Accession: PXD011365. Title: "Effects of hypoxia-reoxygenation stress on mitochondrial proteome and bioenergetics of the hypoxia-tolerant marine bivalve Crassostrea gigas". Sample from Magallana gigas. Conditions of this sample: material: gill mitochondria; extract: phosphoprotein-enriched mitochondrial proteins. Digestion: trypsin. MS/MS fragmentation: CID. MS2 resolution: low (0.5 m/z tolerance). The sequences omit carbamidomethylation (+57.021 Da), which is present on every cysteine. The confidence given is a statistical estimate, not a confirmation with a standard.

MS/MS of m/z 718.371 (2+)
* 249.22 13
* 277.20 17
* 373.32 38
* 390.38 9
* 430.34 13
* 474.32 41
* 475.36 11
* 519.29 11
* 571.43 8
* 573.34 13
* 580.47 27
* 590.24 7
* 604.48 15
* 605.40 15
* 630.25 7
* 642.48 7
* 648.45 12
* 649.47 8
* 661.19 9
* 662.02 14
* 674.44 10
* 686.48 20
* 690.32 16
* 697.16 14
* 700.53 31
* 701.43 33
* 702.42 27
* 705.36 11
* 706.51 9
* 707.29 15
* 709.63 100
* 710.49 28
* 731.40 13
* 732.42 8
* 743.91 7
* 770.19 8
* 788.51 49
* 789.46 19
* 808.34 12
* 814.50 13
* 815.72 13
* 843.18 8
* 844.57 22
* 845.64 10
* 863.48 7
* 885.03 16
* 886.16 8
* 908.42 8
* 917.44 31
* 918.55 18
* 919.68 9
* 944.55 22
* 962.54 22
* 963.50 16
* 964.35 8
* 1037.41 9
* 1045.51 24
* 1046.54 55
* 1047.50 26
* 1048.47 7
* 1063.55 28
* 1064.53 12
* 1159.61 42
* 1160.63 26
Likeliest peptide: YLIEEGGTVTPEK (prob. 99%)
Modified residues: none
Chemical formula: C64H102N14O23
Intensity explained: 60%
Bond coverage: 9 of 12
Neutral mass: 1434.727 Da
Stretches of unproven order: Y1-L2, P11-K13
Annotated peaks: 709.63 [prec-18^2+] | 1046.54 [y10] | 788.51 [y8] | 1159.61 [y11] | 474.32 [y4] | 373.32 [y3] | 917.44 [y9] | 1063.55 [b10] | 580.47 [y11^2+] | 1047.50 [y10 isotope] | 1045.51 [b10-18] | 944.55 [b9-18] | 962.54 [b9] | 789.46 [y8 isotope] | 918.55 [y9 isotope] | 277.20 [b2] | 963.50 [b9 isotope] | 573.34 [y5] | 249.22 [a2] | 731.40 [y7] | 648.45 [b5] | 1064.53 [b10 isotope] | 705.36 [b6] | 519.29 [b4] | 475.36 [y4 isotope] | 674.44 [y6] | 390.38 [b3] | 571.43 [y11-18^2+] | 863.48 [b8] | 630.25 [b5-18]